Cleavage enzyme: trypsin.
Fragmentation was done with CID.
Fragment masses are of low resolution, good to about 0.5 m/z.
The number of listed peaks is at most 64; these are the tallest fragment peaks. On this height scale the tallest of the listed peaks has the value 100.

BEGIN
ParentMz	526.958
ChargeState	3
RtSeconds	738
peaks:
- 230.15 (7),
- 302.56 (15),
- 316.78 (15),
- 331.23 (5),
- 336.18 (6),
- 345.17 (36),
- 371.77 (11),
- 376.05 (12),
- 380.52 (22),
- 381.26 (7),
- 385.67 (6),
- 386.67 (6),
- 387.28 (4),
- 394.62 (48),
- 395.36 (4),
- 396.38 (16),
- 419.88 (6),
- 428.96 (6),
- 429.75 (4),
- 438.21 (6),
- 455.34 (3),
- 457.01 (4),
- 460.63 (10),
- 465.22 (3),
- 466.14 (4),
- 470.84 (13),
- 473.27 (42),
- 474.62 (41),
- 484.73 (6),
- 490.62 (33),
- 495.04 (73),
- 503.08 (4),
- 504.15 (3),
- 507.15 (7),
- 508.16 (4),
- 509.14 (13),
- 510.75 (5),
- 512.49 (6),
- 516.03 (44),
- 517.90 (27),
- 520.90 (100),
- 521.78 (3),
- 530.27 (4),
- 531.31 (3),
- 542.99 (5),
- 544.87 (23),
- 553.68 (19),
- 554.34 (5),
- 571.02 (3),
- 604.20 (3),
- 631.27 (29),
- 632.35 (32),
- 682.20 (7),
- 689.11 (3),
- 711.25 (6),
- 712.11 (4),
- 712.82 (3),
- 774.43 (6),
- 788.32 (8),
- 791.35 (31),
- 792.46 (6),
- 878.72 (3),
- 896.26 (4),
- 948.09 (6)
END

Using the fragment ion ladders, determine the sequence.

Precursor record: m/z 526.958 | charge 3+ | neutral mass 1577.852 Da.

y-ion ladder, read starting at the C-terminus, from H2O plus a proton (19.018):
y1 376.05: +357.03 = K(+229.16)
y2 473.27: +97.22 = P
y3 530.27: +57.00 = G
y4 631.27: +101.00 = T
y5 791.35: +160.08 = C(+57.02)
Remainder from the last y ion to MH+: 787.51 = a gap that this step does not resolve

With a proton (1.007) as the starting point, the b ladder from the N-terminus reads:
b2 438.21: +437.20 = a gap that may be A + H, after taking off the terminal +229.16 (this step gives no order)
b3 495.04: +56.83 = G
b4 632.35: +137.31 = H
b 788.32: +155.97 = a gap that may be R, or G + V (this step gives no order)

These steps get as far as {437.20}GH{155.97}C(+57.02)TGPK(+229.16), leaving the gaps open.

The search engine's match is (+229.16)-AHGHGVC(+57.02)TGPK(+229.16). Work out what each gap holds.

437.20 Da is (+229.16)-AH, whose residues add up to 437.259.
155.97 Da is GV, whose residues add up to 156.090.
Whole peptide: calculated 1577.850 Da, measured 1577.852.

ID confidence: 99%
Explained peaks: b4^2 or b7^3 (316.78) | b5^2 (345.17) | y1 (376.05) | b6^2 (394.62) | y5^2 (396.38) | b2 (438.21) | y2 (473.27) | b7^2 or y7^2 (474.62) | b3 (495.04) | parent-18^3 (520.90) | y3 (530.27) | b9-18^2 (544.87) | b9^2 (553.68) | y4 (631.27) | b4 (632.35) | b6 (788.32) | y5 (791.35) | y5+i (792.46)